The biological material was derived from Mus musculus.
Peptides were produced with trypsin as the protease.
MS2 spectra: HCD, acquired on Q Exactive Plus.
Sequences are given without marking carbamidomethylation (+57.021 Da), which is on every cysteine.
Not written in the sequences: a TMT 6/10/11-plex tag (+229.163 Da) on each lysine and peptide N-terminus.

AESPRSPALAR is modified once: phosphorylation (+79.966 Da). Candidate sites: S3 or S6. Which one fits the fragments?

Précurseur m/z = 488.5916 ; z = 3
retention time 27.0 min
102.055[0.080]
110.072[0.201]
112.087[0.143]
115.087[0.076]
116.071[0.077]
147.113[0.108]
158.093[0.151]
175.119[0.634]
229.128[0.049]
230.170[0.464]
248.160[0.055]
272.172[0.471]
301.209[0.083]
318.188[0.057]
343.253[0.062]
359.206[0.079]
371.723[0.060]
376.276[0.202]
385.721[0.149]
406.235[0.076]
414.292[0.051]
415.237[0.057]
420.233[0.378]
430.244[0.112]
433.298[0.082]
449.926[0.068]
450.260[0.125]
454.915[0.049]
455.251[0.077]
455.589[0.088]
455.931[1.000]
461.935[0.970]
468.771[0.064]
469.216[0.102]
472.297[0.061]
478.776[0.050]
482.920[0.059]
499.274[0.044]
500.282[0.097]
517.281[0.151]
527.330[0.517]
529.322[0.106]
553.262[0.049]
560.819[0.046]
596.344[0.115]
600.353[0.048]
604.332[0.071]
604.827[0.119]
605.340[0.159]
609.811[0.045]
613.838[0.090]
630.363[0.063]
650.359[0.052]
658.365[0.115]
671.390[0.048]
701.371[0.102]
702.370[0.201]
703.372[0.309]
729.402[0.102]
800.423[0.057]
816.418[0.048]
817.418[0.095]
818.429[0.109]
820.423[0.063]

The modification is assigned to S6: AESPRS(ph)PALAR. The observation of b5²⁺ at 385.721 and b3 at 517.281 is consistent with S6 and inconsistent with S3.

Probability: 99%
Fragment assignments: 102.055 [imm E]; 112.087 [imm R-NH3]; 158.093 [y1-NH3]; 175.119 [y1]; 229.128 [y2-NH3]; 230.170 [tag ion]; 301.209 [b1]; 385.721 [b5²⁺]; 420.233 [b6-H3PO4²⁺]; 430.244 [b2]; 455.931 [precursor-H3PO4³⁺]; 468.771 [y9-H3PO4²⁺]; 469.216 [b6²⁺]; 482.920 [precursor-NH3³⁺]; 499.274 [b3-H2O]; 517.281 [b3]; 527.330 [y5]; 553.262 [b8²⁺]; 560.819 [b9-H3PO4²⁺]; 596.344 [y6-H3PO4]; 609.811 [b9²⁺]